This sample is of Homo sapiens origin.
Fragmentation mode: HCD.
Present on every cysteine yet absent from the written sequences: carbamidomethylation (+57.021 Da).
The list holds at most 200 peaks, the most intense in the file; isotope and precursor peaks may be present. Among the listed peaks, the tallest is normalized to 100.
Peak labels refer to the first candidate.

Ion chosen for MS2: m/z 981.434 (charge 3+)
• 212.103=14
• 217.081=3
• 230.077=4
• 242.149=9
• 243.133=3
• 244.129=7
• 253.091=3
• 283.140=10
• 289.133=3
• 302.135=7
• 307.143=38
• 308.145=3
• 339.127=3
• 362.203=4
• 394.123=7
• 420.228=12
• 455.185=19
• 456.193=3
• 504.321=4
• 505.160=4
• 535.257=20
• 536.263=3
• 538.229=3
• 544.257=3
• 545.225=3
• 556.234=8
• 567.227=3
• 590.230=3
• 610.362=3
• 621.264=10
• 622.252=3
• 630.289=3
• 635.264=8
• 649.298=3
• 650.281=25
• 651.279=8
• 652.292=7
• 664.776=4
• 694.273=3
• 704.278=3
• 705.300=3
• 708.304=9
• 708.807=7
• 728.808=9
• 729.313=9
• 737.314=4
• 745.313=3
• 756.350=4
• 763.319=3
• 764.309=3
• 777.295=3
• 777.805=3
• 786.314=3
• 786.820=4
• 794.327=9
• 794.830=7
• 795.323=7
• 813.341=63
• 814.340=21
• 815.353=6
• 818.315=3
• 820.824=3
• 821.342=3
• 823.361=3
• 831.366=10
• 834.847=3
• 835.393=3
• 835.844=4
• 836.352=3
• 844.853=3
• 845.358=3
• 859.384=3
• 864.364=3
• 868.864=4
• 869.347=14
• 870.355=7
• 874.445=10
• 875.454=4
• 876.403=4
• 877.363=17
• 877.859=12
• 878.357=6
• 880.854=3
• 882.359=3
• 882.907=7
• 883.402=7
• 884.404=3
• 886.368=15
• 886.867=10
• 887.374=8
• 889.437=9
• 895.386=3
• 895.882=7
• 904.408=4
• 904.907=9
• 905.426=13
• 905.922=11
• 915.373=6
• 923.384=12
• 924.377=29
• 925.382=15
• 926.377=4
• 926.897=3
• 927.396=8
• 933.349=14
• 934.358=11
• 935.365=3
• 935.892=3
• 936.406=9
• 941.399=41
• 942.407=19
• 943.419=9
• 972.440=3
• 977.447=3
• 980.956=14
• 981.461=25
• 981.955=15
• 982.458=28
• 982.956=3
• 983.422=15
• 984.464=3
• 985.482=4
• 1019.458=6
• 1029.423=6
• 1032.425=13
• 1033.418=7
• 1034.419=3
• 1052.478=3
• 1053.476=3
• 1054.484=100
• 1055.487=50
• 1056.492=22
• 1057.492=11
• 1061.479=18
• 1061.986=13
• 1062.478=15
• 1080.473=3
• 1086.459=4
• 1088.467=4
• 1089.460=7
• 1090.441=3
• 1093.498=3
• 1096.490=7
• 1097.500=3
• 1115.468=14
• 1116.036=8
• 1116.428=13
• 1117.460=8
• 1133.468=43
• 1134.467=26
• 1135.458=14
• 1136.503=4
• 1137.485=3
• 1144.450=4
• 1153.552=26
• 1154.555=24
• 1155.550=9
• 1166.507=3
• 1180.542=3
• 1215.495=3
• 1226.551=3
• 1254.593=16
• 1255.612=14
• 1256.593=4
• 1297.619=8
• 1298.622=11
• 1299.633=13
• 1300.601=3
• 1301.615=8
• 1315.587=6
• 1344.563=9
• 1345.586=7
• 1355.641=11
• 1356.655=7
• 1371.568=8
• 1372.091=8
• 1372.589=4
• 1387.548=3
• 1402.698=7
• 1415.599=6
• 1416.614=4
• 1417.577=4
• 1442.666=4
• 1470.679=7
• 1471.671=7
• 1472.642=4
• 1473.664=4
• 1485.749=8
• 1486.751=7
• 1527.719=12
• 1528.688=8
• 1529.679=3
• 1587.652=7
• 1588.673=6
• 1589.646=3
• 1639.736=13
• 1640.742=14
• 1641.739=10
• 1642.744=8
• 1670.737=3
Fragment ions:
307.143 y2+
420.228 y3+
535.257 y4+
650.281 y5+
813.341 y6+
941.399 y7+
1054.484 y8+
1153.552 y9+
1254.593 y10+
1355.641 y11+
1470.679 y12+
1527.719 y13+
905.426 y16++
1371.568 y24++
590.230 b5+
869.347 b8+
1032.425 b9+
1133.468 b10+
567.227 b10++
1344.563 b12+
1415.599 b13+
708.304 b13++
1472.642 b14+
1587.652 b15+
794.327 b15++
844.853 b16++
895.386 b17++
289.133 y2-H2O+
923.384 y7-H2O+
924.377 y7-NH3+
1115.468 b10-H2O+
1116.428 b10-NH3+
835.844 b16-H2O++
886.368 b17-H2O++
935.892 b18-H2O++
936.406 b18-NH3++
212.103 internal PN
217.081 internal DT
230.077 internal NN(+0.98)
242.149 internal LQ
283.140 internal PNA
394.123 internal YDD
455.185 internal PNAGD
556.234 internal PNAGDT
308.145 y2+ 13C
536.263 y4+ 13C
651.279 y5+ 13C
708.807 b13++ 13C
794.830 b15++ 13C
814.340 y6+ 13C
836.352 b16-H2O++ 13C
845.358 b16++ 13C
870.355 b8+ 13C
886.867 b17-H2O++ 13C
887.374 b17-H2O++ 13C2
905.922 y16++ 13C
925.382 y7-NH3+ 13C
942.407 y7+ 13C
943.419 y7+ 13C2
1055.487 y8+ 13C
1056.492 y8+ 13C2
1057.492 y8+ 13C3
1134.467 b10+ 13C
1154.555 y9+ 13C
1155.550 y9+ 13C2
1356.655 y11+ 13C
1416.614 b13+ 13C
1471.671 y12+ 13C
Matches:
* SLNN(+0.98)CAAHYTPNAGDTTVLQYDDICK: tentative
* SLN(+0.98)NCAAHYTPNAGDTTVLQYDDICK: tentative
The site of the modification is ambiguous.
From protein: Methionine aminopeptidase 2 (METAP2, P50579)
Location: 224-249
Organism: Homo sapiens
Precursor neutral mass: 2941.280 Da